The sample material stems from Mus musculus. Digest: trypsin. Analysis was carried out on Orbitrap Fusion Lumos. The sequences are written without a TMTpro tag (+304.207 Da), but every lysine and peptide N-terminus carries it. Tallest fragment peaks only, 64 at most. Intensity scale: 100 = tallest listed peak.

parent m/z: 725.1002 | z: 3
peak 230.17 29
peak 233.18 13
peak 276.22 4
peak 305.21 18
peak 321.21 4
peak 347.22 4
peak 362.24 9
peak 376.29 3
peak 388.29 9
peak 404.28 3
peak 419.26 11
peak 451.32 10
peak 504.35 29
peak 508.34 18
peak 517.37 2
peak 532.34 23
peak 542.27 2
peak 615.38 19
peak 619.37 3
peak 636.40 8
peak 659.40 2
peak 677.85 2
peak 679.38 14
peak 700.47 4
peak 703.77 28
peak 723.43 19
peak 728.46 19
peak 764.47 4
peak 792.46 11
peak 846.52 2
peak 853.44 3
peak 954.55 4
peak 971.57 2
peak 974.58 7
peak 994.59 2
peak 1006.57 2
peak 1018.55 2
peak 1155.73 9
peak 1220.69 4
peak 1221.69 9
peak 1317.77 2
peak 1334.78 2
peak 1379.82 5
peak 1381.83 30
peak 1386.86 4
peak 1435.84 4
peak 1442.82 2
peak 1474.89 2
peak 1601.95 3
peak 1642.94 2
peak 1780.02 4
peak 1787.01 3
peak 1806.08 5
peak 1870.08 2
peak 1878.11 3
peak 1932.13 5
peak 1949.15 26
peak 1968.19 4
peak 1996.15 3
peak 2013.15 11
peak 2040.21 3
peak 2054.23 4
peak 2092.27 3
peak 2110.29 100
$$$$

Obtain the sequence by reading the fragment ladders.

The precursor at m/z 725.1002, charge 3+, has a neutral mass of 2172.279 Da.

In the y series, reading runs from the C-terminus and begins at water plus a proton (19.018):
y1 451.32: +432.30 = K(+304.21)
y2 508.34: +57.02 = G
y3 636.40: +128.06 = Q
y4 723.43: +87.03 = S
y5 1155.73: +432.30 = K(+304.21)
y7 1381.83: +226.10 = tentatively E + P, order unknown
MH+ minus the last y ion: 791.46 = an unresolved gap

b series from the N-terminal end, starting value H+ (1.007):
b1 362.24: +361.23 = G with the terminal +304.21
b2 419.26: +57.02 = G
b3 532.34: +113.08 = L/I
b4 679.38: +147.04 = M(+15.99)
b5 792.46: +113.08 = L/I
b7 1018.55: +226.09 = tentatively E + P, order unknown

Result: GGLM[Oxidation]L<gap 226.09>KSQGK, incomplete where a mass is shown. Leu and Ile weigh the same, so both are written L.

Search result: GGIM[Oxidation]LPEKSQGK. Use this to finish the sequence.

- PE: calculated 226.095, observed 226.09
Its calculated mass is 2172.276 Da, and the precursor gives 2172.279.

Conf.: confident, 99%
Fragment matches:
1381.83,y7
504.35,a3
703.77,precursor-CH4SO+++
532.34,b3
615.38,b4-CH4SO
723.43,y4
728.46,b5-CH4SO
508.34,y2
305.21,intact tag
679.38,b4
419.26,b2
792.46,b5
451.32,y1
1155.73,y5
362.24,b1
636.40,y3
954.55,b7-CH4SO
764.47,a5
1386.86,b8-CH4SO
619.37,y3-NH3
1601.95,b10-CH4SO
1018.55,b7
659.40,PEK internal